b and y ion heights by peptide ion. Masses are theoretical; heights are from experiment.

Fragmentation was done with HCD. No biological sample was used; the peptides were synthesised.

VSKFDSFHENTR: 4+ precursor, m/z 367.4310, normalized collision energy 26
175.12 7 [y1]
187.11 8 [b2]
328.66 18 [y5++]
390.21 7 [y3]
402.19 3 [y6++]
427.54 12 [y10+++]
445.71 29 [y7++]
456.55 86 [y11+++]
503.22 22 [y8++]
519.25 22 [y4]
576.76 100 [y9++]
640.80 4 [y10++]
656.31 12 [y5]
890.41 2 [y7]

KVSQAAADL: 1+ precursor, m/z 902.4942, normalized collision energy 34
228.17 14 [b2]
315.20 17 [b3]
443.26 16 [b4]
460.24 21 [y5]
514.30 65 [b5]
585.34 82 [b6]
656.37 78 [b7]
771.40 100 [b8]

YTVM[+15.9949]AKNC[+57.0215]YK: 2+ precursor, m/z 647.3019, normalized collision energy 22
147.11 21 [y1]
265.12 22 [b2]
310.18 13 [y2]
364.19 9 [b3]
465.71 28 [y7++]
470.21 9 [y3]
492.72 3 [b8++]
511.22 18 [b4]
515.25 100 [y8++]
565.77 48 [y9++]
574.25 7 [b9++]
582.26 12 [b5]
584.25 32 [y4]
710.35 11 [b6]
712.34 16 [y5]
783.38 33 [y6]
824.40 5 [b7]
930.42 27 [y7]
984.43 7 [b8]
1029.49 18 [y8]
1147.49 15 [b9]

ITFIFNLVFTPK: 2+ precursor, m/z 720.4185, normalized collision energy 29
147.11 3 [y1]
215.14 10 [b2]
244.17 1 [y2]
362.21 16 [b3]
409.74 4 [y7++]
475.29 3 [b4]
483.28 10 [y8++]
539.82 1 [y9++]
622.36 3 [b5]
736.40 1 [b6]
818.48 100 [y7]
965.55 62 [y8]
1078.63 15 [y9]
1225.70 12 [y10]
1326.75 2 [y11]

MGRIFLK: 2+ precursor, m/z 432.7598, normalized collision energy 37
147.11 60 [y1]
189.07 2 [b2]
229.63 1 [b4++]
260.20 13 [y2]
345.17 66 [b3]
367.24 1 [y6++]
407.27 3 [y3]
458.25 32 [b4]
520.35 1 [y4]
605.32 100 [b5]
718.41 17 [b6]
733.47 22 [y6]

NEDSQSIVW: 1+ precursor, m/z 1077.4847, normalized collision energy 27
205.10 5 [y1]
244.09 64 [b2]
304.17 12 [y2]
359.12 54 [b3]
446.15 56 [b4]
504.28 2 [y4]
574.21 57 [b5]
632.34 4 [y5]
661.24 100 [b6]
774.33 68 [b7]
873.39 39 [b8]